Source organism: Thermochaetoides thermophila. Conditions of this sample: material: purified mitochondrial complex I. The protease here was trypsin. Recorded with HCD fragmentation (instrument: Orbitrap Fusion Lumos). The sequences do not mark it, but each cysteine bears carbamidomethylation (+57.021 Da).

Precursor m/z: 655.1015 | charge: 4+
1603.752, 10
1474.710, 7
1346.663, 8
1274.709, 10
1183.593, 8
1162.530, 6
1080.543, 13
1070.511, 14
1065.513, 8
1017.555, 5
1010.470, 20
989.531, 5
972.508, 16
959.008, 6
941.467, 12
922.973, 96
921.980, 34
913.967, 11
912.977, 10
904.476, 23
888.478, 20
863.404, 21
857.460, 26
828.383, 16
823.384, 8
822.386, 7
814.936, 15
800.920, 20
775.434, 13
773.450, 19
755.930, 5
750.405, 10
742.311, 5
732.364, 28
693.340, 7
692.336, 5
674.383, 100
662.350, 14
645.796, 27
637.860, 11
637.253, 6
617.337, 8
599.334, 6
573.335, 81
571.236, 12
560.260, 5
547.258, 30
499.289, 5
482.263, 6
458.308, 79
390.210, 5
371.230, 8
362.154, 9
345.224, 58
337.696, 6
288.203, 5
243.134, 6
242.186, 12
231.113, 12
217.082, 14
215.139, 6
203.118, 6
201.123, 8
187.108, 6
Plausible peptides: {"LKEQYLELTRPQETDVTDLGLR": "very strong"}
PTMs: none | Elemental formula: C114H189N31O39 | Monoisotopic mass: 2616.3759 Da | Mass error: +0.4 ppm | Bond coverage: 16 of 21 | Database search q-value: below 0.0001 | From protein: J domain-containing protein (CTHT_0060520, G0SF21)
Assigned peaks:
1603.752, 10 = ?
1474.710, 7 = ?
1346.663, 8 = ?
1274.709, 10 = b10
1183.593, 8 = ?
1162.530, 6 = ?
1080.543, 13 = b18++
1070.511, 14 = ?
1065.513, 8 = ?
1017.555, 5 = b8
1010.470, 20 = ?
989.531, 5 = y9
972.508, 16 = b16++
959.008, 6 = ?
941.467, 12 = ?
922.973, 96 = b15++
921.980, 34 = y16++
913.967, 11 = b15-H2O++
912.977, 10 = y16-H2O++
904.476, 23 = b7
888.478, 20 = y8
863.404, 21 = ?
857.460, 26 = y15++
828.383, 16 = ?
823.384, 8 = ?
822.386, 7 = ?
814.936, 15 = b13++
800.920, 20 = y14++
775.434, 13 = b6
773.450, 19 = y7
755.930, 5 = ?
750.405, 10 = ?
742.311, 5 = ?
732.364, 28 = ?
693.340, 7 = ?
692.336, 5 = ?
674.383, 100 = y6
662.350, 14 = b5
645.796, 27 = ?
637.860, 11 = b10++
637.253, 6 = ?
617.337, 8 = ?
599.334, 6 = ?
573.335, 81 = y5
571.236, 12 = int PQETD
560.260, 5 = ?
547.258, 30 = ?
499.289, 5 = b4
482.263, 6 = b4-NH3
458.308, 79 = y4
390.210, 5 = ?
371.230, 8 = b3
362.154, 9 = ?
345.224, 58 = y3
337.696, 6 = y6++
288.203, 5 = y2
243.134, 6 = int LE
242.186, 12 = b2
231.113, 12 = ?
217.082, 14 = int TD
215.139, 6 = int LT
203.118, 6 = ?
201.123, 8 = int VT
187.108, 6 = ?